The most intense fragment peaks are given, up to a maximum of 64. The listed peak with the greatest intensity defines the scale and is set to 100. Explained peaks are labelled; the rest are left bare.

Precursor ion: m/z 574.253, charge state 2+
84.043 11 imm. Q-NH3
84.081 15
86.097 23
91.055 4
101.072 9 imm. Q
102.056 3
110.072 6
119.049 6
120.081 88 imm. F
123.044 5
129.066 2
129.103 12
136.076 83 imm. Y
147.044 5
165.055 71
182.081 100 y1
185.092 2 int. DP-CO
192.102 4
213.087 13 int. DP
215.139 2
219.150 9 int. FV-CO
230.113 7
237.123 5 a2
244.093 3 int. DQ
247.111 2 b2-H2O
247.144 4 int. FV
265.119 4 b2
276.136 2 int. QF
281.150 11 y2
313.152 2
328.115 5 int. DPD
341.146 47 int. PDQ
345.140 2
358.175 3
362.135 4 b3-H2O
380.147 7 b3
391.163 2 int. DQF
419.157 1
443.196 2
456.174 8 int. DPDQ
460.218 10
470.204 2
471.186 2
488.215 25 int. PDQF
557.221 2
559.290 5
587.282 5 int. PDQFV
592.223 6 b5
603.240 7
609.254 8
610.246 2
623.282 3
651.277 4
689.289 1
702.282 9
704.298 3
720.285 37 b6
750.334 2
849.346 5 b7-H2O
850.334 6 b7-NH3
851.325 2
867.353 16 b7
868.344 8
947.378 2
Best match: YTDPDQFVY
Estimated probability: 99%
Modifications: none; Molecular formula: C54H70N10O18; Explained intensity: 68%; Protein: Integrin alpha-6 (ITGA6, P23229); Residues: 268-276; Organism: Homo sapiens; Precursor neutral mass: 1146.491 Da

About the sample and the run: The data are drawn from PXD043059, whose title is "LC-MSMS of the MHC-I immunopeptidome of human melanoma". Organism of origin: Homo sapiens. Experimental condition: extract: MHC class I immunoprecipitated peptides. The experiment did not involve protease digestion of the sample. Mass spectrometer: orbitrap.